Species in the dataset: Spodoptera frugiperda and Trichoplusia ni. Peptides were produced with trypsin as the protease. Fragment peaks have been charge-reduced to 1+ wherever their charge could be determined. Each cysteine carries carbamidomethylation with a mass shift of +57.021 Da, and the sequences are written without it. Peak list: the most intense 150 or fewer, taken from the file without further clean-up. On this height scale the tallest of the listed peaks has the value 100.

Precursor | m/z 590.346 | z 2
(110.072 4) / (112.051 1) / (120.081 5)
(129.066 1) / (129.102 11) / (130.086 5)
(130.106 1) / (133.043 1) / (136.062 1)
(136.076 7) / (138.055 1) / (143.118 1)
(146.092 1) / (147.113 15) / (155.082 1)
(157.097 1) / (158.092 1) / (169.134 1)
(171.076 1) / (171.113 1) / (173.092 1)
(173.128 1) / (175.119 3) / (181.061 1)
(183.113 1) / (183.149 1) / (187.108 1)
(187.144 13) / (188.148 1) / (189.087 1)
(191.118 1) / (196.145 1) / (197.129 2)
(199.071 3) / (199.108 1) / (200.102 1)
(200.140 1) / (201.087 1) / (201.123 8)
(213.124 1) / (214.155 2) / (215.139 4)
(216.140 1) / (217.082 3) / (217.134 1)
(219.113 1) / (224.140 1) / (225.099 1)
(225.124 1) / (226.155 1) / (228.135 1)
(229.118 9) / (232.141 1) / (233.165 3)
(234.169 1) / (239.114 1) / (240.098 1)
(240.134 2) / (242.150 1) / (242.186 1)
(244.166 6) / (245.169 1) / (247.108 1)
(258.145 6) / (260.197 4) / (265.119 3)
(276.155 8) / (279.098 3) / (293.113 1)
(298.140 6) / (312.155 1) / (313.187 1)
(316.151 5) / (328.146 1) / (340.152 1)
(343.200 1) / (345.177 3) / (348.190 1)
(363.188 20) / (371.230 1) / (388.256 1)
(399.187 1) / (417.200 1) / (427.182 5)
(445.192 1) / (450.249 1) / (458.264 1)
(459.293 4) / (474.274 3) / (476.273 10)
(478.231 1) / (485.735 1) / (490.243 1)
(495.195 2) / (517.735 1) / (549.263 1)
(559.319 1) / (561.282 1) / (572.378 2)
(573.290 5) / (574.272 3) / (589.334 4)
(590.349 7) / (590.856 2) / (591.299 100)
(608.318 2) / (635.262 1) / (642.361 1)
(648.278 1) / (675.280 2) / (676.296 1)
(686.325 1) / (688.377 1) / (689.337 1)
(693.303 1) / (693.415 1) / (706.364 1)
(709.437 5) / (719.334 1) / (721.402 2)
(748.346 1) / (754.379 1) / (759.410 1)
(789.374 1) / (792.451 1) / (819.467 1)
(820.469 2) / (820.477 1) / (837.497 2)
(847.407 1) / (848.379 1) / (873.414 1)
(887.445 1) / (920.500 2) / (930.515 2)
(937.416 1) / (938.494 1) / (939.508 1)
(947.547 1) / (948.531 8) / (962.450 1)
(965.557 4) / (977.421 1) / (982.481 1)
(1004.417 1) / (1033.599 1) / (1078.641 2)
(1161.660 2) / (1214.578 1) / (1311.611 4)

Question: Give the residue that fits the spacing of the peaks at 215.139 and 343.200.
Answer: The peaks are 128.061 apart, matching glutamine (Q) with residue mass 128.059.

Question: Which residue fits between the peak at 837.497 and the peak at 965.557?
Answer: For a gap of 128.060, the match is glutamine (Q), with residue mass 128.059.

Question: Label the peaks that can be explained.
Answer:
y1: 147.113
a2: 187.144
y1-H2O: 129.102
y8-NH3: 948.531
precursor++: 590.349
y1-NH3: 130.086
y6: 709.437
y4: 459.293
y8: 965.557
imm(H): 110.072
b2: 215.139
y2: 260.197
y7: 837.497
y5: 572.378
precursor++ isotope: 590.856
b2-H2O: 197.129
y7-NH3: 820.469
y9: 1078.641
b8: 920.500
b5: 608.318
b6: 721.402
b3: 343.200
a2 isotope: 188.148
y3-NH3: 371.230
y3: 388.256
internal IAQ: 313.187
internal QHIA: 450.249
y2-H2O: 242.186
b2 isotope: 216.140
y1-H2O isotope: 130.106

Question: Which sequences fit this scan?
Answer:
  TLQQHIAQLK: 0.99

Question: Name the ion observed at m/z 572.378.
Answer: That's y5 at m/z 572.378, in other words the last 5 residues (IAQLK), charge 1+.

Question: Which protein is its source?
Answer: Nucleoporin 88 (LOC118275097, A0A9R0DT70, Spodoptera frugiperda), residues 597 to 606 (shared; other genes: 1).